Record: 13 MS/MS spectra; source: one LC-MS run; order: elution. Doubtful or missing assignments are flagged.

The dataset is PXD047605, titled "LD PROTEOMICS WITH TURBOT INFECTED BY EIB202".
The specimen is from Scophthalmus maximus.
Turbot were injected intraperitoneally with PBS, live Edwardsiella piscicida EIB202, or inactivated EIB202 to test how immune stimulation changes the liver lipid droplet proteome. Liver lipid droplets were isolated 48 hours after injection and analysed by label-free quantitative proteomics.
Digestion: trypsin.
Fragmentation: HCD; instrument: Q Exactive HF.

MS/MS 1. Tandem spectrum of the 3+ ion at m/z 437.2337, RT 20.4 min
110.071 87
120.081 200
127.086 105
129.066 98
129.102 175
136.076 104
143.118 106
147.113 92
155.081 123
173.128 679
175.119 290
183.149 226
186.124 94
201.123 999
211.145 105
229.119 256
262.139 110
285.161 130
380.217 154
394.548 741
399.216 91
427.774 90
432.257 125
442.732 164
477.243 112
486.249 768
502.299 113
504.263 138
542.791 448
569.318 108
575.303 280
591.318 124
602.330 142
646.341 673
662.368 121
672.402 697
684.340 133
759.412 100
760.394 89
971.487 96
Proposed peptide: AGPLSSLDHASVR (near certain, 99%)
Calculated mass: 1308.6786 Da
Precursor neutral mass: 1308.679 Da
Order taken from the database: A1-G2, A10-V12
Labelled peaks:
110.071 → imm(H)
129.066 → b2
175.119 → y1
285.161 → y5++
394.548 → y11+++
399.216 → y7++
432.257 → y4
442.732 → y8++
477.243 → y9-H2O++
486.249 → y9++
542.791 → y10++
569.318 → y5
591.318 → y11++
684.340 → y6
971.487 → y9

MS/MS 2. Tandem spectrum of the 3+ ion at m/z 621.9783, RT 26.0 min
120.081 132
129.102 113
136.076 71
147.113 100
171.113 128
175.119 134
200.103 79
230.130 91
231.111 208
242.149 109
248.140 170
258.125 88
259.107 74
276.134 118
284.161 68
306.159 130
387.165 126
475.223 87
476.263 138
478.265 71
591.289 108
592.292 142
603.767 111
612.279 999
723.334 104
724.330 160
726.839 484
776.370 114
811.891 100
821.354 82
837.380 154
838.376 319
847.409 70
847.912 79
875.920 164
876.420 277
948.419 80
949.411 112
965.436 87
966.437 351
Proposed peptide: LGAAVPDHDH[Carbamidomethyl]VC[Carbamidomethyl]QFLK (long shot, 25%) or LGAAVPD[Carbamidomethyl]HDHVC[Carbamidomethyl]QFLK (long shot, 5%) or LGAAVPDH[Carbamidomethyl]DHVC[Carbamidomethyl]QFLK (long shot, 5%)
The doubt is over which residue is modified.
Precursor neutral mass: 1862.913 Da
Labelled peaks, assuming the first:
120.081 → imm(F)
129.102 → y1-H2O
147.113 → y1
171.113 → b2
200.103 → internal GAA
242.149 → b3
248.140 → internal QF-CO
276.134 → internal QF
612.279 → y9-NH3++
726.839 → y11++
776.370 → y12++
811.891 → y13++
847.409 → y14++
847.912 → y14++ isotope
875.920 → y15++
876.420 → b9

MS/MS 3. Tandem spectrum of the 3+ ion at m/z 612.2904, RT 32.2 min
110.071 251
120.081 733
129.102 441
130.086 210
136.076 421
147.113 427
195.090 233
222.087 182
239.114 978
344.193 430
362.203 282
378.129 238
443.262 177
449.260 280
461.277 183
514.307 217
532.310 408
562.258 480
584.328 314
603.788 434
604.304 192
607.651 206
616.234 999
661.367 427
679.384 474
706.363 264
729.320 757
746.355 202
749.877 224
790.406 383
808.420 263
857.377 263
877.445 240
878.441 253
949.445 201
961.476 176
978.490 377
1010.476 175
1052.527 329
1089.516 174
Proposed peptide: THFDDLQTS[Dehydrated]EFAVNTK (toss-up, 60%) or THFDDLQT[Dehydrated]SEFAVNTK (long shot, 10%) or THFDDLQTSEFAVNT[Dehydrated]K (long shot, 10%) or THFDDLQTSE[Dehydrated]FAVNTK (long shot, 5%)
The doubt is over which residue is modified.
Precursor neutral mass: 1833.849 Da
Labelled peaks, assuming the first:
110.071 → imm(H)
120.081 → imm(F)
129.102 → y1-H2O
130.086 → y1-NH3
147.113 → y1
239.114 → b2
344.193 → y3-H2O
362.203 → y3
378.129 → internal FDD
443.262 → y4-H2O
532.310 → y5
616.234 → b5
661.367 → y6-H2O
679.384 → y6
729.320 → b6
790.406 → y7-H2O
808.420 → y7
857.377 → b7
877.445 → y8
878.441 → y8 isotope
978.490 → y9
1089.516 → y10-NH3

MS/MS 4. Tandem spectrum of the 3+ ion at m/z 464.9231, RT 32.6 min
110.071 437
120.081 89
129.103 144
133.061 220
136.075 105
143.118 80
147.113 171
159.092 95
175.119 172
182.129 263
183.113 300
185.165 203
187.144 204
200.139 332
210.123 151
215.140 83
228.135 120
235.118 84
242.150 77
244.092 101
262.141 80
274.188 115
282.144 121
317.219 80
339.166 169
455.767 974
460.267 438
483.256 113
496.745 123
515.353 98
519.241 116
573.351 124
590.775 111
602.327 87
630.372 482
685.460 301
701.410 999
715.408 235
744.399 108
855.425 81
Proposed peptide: HPFHLPVHPAQL (long shot, 25%)
Precursor neutral mass: 1391.747 Da
Labelled peaks:
110.071 → imm(H)
120.081 → imm(F)
235.118 → b2
242.150 → y2-H2O
483.256 → b8++
519.241 → b4
744.399 → y7-NH3

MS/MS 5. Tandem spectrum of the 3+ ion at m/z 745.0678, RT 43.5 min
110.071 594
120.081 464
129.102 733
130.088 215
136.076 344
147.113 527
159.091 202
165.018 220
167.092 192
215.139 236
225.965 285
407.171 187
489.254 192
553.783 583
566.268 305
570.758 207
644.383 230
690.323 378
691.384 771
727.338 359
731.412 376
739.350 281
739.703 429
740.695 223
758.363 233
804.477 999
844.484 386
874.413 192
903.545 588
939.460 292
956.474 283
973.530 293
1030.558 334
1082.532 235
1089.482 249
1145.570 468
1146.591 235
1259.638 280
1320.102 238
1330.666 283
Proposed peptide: IHGNLVGIVANN[Deamidated]GELSNQAALK (very likely, 90%) or IHGNLVGIVAN[Deamidated]NGELSNQAALK (long shot, 5%)
The doubt is over which residue is modified.
Calculated mass: 2232.1862 Da
Precursor neutral mass: 2232.182 Da
Order taken from the database: I1-G7, N17-L21
Labelled peaks, assuming the first:
110.071 → imm(H)
129.102 → y1-H2O
130.088 → y1-NH3
147.113 → y1
644.383 → y6
691.384 → b7
731.412 → y7
804.477 → b8
844.484 → y8
903.545 → b9
973.530 → y9
1030.558 → y10
1145.570 → y11
1259.638 → y12
1330.666 → y13

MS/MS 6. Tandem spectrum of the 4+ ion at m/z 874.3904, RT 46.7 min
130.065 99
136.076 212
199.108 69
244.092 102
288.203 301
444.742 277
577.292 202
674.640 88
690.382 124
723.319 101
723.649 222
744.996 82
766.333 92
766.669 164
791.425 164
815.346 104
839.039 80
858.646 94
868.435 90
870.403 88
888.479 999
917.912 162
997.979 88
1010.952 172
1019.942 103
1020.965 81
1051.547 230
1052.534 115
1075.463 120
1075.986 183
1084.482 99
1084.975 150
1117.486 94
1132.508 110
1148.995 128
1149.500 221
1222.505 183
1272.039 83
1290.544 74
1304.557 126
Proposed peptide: FLDELHDHGQLHSMSAW[Dioxidation]MEM[Oxidation]YPTLSSDIR (long shot, 15%) or FLDELHDHGQLHSMSAWM[Dioxidation]EM[Oxidation]YPTLSSDIR (long shot, 5%) or FLDELHDHGQLHSM[Dioxidation]SAWMEM[Oxidation]YPTLSSDIR (long shot, 5%)
The doubt is over which residue is modified.
Precursor neutral mass: 3493.532 Da
Labelled peaks, assuming the first:
136.076 → imm(Y)
199.108 → internal PT
288.203 → y2
444.742 → y8++
577.292 → y5
690.382 → y6
723.319 → b18+++
723.649 → b18+++ isotope
766.333 → b19+++
766.669 → b19+++ isotope
791.425 → y7
815.346 → b20+++
870.403 → b7
888.479 → y8
917.912 → y15++
1051.547 → y9
1075.463 → b18-H2O++
1084.482 → b18++
1084.975 → b18++ isotope
1148.995 → b19++
1149.500 → b19++ isotope
1222.505 → b20++
1304.557 → y22-NH3++

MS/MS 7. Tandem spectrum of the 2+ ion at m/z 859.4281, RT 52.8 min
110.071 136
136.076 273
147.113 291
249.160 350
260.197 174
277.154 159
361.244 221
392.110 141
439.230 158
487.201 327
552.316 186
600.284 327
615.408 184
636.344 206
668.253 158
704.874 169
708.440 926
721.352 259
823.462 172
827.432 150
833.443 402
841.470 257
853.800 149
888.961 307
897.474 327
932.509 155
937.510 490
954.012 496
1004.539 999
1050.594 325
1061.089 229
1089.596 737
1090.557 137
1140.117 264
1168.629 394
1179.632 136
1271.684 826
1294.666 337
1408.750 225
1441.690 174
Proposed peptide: YLM[Oxidation]DEINDPHLTIK (near certain, 99%)
Calculated mass: 1716.8393 Da
Precursor neutral mass: 1716.842 Da
Order taken from the database: Y1-L2, P9-L11
Labelled peaks:
110.071 → imm(H)
136.076 → imm(Y)
147.113 → y1
249.160 → a2
260.197 → y2
277.154 → b2
361.244 → y3
392.110 → internal M[Oxidation]DE
668.253 → b5
708.440 → y6
721.352 → y12++
823.462 → y7
827.432 → prec-CH4SO++
937.510 → y8
1050.594 → y9
1179.632 → y10
1294.666 → y11
1441.690 → y12

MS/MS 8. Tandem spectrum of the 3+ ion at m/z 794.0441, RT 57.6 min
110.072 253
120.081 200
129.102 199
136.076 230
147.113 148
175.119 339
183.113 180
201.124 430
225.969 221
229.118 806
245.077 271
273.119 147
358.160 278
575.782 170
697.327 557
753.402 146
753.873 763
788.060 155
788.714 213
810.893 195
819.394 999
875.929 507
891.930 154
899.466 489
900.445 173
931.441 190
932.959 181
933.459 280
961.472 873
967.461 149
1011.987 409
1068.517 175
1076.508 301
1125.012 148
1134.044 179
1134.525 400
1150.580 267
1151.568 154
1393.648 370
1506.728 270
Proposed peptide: LDETGNLMINEGH[Carbamidomethyl]FFSETIR (likely, 75%)
Precursor neutral mass: 2379.110 Da
Labelled peaks:
110.072 → imm(H)
120.081 → imm(F)
175.119 → y1
201.124 → a2
229.118 → b2
245.077 → internal DE
273.119 → internal TGN
358.160 → b3
575.782 → y9++
697.327 → y11++
753.873 → y12++
810.893 → y13-NH3++
819.394 → y13++
875.929 → y14++
899.466 → y7
932.959 → y15++
933.459 → y15++ isotope
961.472 → y16++
1011.987 → y17++
1076.508 → y18++
1125.012 → y19-H2O++
1134.044 → y19++
1150.580 → y9
1393.648 → y11
1506.728 → y12

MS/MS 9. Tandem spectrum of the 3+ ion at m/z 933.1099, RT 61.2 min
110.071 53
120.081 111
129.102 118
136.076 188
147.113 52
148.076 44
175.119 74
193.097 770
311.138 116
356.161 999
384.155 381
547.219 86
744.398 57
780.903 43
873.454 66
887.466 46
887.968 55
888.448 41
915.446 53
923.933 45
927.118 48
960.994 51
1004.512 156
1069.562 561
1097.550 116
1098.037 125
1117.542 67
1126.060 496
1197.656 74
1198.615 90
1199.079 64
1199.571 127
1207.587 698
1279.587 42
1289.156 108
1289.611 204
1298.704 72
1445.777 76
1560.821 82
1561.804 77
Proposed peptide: [Carbamidomethyl]-YYYGGESFNVDFTKPVEAAAEINR (likely, 70%)
Precursor neutral mass: 2796.308 Da
Labelled peaks:
120.081 → imm(F)
136.076 → imm(Y)
175.119 → y1
193.097 → a1
356.161 → a2
384.155 → b2
547.219 → b3
744.398 → y7
780.903 → y14++
873.454 → y8
887.466 → y16++
887.968 → y16++ isotope
927.118 → prec-H2O+++
960.994 → y17++
1004.512 → y18++
1069.562 → y10
1097.550 → y20++
1117.542 → y21-NH3++
1126.060 → y21++
1197.656 → y11
1199.079 → y22-NH3++
1199.571 → y22-NH3++ isotope
1207.587 → y22++
1298.704 → y12
1445.777 → y13
1560.821 → y14

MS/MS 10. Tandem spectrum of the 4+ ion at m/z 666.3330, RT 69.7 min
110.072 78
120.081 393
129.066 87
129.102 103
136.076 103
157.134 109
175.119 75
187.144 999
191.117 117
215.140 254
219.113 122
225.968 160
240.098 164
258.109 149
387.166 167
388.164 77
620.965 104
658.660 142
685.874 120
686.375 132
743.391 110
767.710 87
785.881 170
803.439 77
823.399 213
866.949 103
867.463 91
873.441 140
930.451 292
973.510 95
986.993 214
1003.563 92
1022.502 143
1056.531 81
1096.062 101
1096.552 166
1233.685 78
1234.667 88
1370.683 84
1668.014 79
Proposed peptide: TIEQFALDVC[Carbamidomethyl]N[Deamidated]HFLTSFNHVLR (very likely, 90%)
Calculated mass: 2661.3010 Da
Precursor neutral mass: 2661.303 Da
Order taken from the database: T1-I2, E3-Q4, D8-V9, F13-L14, T15-L21
Labelled peaks:
110.072 → imm(H)
120.081 → imm(F)
175.119 → y1
187.144 → a2
191.117 → internal FA-CO
215.140 → b2
219.113 → internal FA
240.098 → internal EQ-H2O
258.109 → internal EQ
685.874 → y11++
686.375 → y11++ isotope
743.391 → y12++
803.439 → b7
823.399 → y13++
930.451 → y15++
973.510 → y8
986.993 → y16++
1022.502 → y17++
1096.062 → y18++
1233.685 → y10

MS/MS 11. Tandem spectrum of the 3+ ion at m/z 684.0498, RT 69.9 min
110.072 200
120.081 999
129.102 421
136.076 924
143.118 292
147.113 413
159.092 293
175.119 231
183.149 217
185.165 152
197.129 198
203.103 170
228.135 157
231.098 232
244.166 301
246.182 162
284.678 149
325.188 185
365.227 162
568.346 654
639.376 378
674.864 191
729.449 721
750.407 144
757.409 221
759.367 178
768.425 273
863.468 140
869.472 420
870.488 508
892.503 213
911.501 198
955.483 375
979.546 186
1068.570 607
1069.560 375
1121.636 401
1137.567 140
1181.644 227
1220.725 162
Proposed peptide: IPHYVLFVTSYPLTITGK at M+1 (likely, 70%)
Precursor neutral mass: 2049.128 Da (M+1 peak)
Labelled peaks:
110.072 → imm(H)
120.081 → imm(F)
129.102 → y1-H2O
136.076 → imm(Y)
147.113 → y1
183.149 → a2
365.227 → y7++
729.449 → y7
870.488 → b7
979.546 → y9

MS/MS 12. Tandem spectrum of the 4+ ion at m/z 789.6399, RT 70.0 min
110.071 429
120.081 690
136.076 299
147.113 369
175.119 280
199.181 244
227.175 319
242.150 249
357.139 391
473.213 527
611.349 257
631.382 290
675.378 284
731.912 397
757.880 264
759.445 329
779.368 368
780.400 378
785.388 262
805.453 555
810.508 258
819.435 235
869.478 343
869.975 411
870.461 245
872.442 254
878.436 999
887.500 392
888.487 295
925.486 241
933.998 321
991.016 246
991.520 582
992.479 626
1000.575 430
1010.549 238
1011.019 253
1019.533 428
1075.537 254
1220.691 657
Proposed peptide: AVAWHLFGMGNEVDIHSAFFHGNTLLDR at M+1 (toss-up, 60%)
Precursor neutral mass: 3154.530 Da (M+1 peak)
Labelled peaks:
110.071 → imm(H)
120.081 → imm(F)
175.119 → y1
242.150 → b3
757.880 → y13++
925.486 → y8

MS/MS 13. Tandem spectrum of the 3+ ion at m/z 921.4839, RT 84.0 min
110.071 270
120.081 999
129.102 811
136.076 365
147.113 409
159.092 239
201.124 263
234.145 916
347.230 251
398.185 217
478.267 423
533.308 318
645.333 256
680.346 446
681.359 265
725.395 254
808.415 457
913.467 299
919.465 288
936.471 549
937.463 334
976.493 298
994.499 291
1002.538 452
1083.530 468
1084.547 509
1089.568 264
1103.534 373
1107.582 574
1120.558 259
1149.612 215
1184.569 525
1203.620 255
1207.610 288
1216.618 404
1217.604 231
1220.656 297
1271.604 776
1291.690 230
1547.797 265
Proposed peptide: KYSVW[Oxidation]IGGSILASLSTFQQM[Oxidation]WISK (likely, 70%)
Precursor neutral mass: 2761.430 Da
Labelled peaks:
120.081 → imm(F)
129.102 → y1-H2O
136.076 → imm(Y)
147.113 → y1
159.092 → imm(W)
201.124 → internal SI
234.145 → y2
347.230 → y3
478.267 → b4
533.308 → y4
680.346 → b5
681.359 → b13-NH3++
808.415 → y6
919.465 → y16-H2O++
936.471 → y7
976.493 → b9-H2O
994.499 → b9
1083.530 → y8
1089.568 → b10-H2O
1107.582 → b10
1184.569 → y9
1203.620 → b11-NH3
1207.610 → y10-CH4SO
1220.656 → b11
1271.604 → y10
1291.690 → b12